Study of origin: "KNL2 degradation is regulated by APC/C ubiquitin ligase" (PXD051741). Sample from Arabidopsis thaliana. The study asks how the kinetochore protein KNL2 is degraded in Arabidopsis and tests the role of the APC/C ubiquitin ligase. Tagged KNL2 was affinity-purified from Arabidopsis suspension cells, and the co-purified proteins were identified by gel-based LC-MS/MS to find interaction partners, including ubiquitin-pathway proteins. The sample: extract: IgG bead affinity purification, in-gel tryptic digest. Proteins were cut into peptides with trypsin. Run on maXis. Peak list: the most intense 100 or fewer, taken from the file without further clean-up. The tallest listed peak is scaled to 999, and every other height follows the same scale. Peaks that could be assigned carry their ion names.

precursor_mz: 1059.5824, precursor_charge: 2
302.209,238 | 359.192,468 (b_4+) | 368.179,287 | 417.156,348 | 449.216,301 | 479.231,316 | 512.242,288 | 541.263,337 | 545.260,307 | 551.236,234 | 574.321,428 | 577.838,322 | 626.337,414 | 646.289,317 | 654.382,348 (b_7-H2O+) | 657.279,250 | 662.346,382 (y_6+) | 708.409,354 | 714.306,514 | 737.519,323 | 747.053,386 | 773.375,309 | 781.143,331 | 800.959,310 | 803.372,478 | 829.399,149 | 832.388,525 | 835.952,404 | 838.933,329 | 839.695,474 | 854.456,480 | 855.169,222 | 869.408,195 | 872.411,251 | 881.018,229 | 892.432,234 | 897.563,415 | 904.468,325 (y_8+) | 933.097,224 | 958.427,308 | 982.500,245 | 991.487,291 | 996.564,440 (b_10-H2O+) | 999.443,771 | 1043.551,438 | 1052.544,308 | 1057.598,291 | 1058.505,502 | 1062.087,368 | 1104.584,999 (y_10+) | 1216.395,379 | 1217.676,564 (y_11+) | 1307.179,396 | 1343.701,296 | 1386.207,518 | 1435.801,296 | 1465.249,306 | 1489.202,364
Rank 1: SSALLTVQTLLSELSSLEAR - fairly confident, 90%
Mods: none
Chemical formula: C91H160N24O33
Calculated monoisotopic mass: 2117.1580 Da
Backbone bonds with an ion: 5 of 19
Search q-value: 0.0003
Measured neutral mass: 2117.150 Da
Order not shown by the fragments: S1-L4, L5-T9, L11-S12, E13-L14, S15-R20